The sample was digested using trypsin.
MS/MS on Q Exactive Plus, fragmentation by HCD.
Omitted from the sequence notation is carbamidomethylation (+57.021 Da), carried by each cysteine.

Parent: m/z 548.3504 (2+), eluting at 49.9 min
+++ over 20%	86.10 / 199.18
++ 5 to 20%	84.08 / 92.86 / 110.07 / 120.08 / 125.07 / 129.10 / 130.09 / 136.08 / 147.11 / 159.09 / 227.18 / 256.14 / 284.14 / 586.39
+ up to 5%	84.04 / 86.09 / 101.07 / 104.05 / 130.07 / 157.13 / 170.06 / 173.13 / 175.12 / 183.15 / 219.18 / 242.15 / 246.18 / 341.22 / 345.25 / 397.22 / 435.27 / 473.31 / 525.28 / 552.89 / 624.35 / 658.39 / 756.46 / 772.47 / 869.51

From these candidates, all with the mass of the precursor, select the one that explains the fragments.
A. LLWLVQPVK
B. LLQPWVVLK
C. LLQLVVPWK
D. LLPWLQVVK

Choice D, LLPWLQVVK. Matched ions (b and y): 5 for A, 4 for B, 4 for C and 9 for D.

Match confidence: secure
Ion assignments:
Q-NH3 immonium: 84.04
K-NH3 immonium: 84.08
L/I immonium: 86.10
Q immonium: 101.07
y1-H2O: 129.10
y1-NH3: 130.09
y1: 147.11
W immonium: 159.09
a2: 199.18
b2: 227.18
internal-LQ: 242.15
y2: 246.18
internal-PW-CO: 256.14
internal-PW: 284.14
internal-LQV: 341.22
y3: 345.25
internal-LPW: 397.22
y7²⁺: 435.27
y4: 473.31
internal-PWLQ: 525.28
y5: 586.39
internal-PWLQV: 624.35
y6: 772.47
y7: 869.51